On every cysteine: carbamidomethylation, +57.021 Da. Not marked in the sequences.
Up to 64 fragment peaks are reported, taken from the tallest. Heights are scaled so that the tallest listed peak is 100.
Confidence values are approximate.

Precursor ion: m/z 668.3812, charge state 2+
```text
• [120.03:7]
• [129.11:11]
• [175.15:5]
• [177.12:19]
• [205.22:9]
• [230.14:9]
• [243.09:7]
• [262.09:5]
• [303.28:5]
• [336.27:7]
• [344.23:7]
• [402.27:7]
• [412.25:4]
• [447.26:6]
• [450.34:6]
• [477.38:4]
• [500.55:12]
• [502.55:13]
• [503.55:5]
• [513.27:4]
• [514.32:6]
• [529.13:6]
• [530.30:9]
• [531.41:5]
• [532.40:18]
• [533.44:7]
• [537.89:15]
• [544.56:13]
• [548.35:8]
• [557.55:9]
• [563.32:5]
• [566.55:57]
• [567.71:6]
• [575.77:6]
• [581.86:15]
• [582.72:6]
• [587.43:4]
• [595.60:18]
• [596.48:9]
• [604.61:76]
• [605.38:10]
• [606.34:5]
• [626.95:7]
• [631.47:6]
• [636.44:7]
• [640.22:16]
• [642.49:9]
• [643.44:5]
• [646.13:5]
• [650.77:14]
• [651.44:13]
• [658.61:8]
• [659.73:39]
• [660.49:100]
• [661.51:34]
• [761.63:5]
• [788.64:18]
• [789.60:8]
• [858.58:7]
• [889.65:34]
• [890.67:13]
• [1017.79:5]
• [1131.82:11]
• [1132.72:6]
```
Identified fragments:
303.28: y2
450.34: y3
563.32: y4
660.49: y5
788.64: y6
889.65: y7
1017.79: y8
537.89: y9^2
1131.82: y10
566.55: y10^2
640.22: y11^2
205.22: b2
262.09: b3
447.26: b5
548.35: b6
595.60: b11^2
129.11: y1-H2O
642.49: y5-H2O
500.55: y8-H2O^2
557.55: y10-H2O^2
530.30: b6-H2O
177.12: a2
858.58: a9
659.73: parent-H2O^2
661.51: y5+i
789.60: y6+i
890.67: y7+i
1132.72: y10+i
Leading candidate: GFGGQTKPIFRK, 0.99
Mods: none
Share of listed intensity explained: 59%
Bond coverage: 11 of 11
Source protein: Ribosomal protein RPL44 (RPL44, A0A125YNY1)
Protein positions: 49-60
Organism: Toxoplasma gondii
Observed mass: 1334.748 Da
Stretches of unproven order: none

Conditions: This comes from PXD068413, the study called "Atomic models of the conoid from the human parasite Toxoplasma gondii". The biological source of the sample is Toxoplasma gondii. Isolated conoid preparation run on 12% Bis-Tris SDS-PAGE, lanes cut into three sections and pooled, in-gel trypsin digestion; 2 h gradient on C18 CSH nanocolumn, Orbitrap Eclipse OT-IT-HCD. enzyme=trypsin. The peptides were measured on Orbitrap Eclipse. Fragments were measured at unit resolution, so match them within 0.5 m/z.